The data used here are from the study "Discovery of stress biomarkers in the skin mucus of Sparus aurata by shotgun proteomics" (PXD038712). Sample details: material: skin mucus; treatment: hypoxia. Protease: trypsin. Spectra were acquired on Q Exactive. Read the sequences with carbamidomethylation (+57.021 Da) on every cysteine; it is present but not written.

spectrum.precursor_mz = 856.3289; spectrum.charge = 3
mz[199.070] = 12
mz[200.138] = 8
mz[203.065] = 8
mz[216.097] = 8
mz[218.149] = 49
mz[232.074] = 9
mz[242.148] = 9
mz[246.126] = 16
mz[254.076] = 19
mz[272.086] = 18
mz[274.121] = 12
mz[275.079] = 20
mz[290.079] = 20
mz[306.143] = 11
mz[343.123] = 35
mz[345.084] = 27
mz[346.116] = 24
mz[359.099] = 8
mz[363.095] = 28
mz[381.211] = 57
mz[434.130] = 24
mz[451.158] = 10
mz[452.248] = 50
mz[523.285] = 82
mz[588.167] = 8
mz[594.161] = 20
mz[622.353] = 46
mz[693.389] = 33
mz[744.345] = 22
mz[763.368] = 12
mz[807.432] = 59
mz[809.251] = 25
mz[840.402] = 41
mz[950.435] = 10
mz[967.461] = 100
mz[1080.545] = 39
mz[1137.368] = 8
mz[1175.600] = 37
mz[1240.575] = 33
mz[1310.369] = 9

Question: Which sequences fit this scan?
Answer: {"DSCACNTGGDCECLCNAVAAYAK": "99%"}

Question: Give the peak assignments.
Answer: 218.149 (y2), 381.211 (y3), 452.248 (y4), 523.285 (y5), 622.353 (y6), 693.389 (y7), 807.432 (y8), 967.461 (y9), 1080.545 (y10), 1240.575 (y11), 203.065 (b2), 363.095 (b3), 434.130 (b4), 594.161 (b5), 809.251 (b7), 200.138 (y2-H2O), 950.435 (y9-NH3), 345.084 (b3-H2O), 1310.369 (b12-NH3), 216.097 (NT internal), 232.074 (CA internal), 242.148 (AVA internal), 246.126 (CL-CO internal), 274.121 (CL internal), 275.079 (CN internal), 290.079 (CE internal), 306.143 (AAY internal), 346.116 (ACN internal)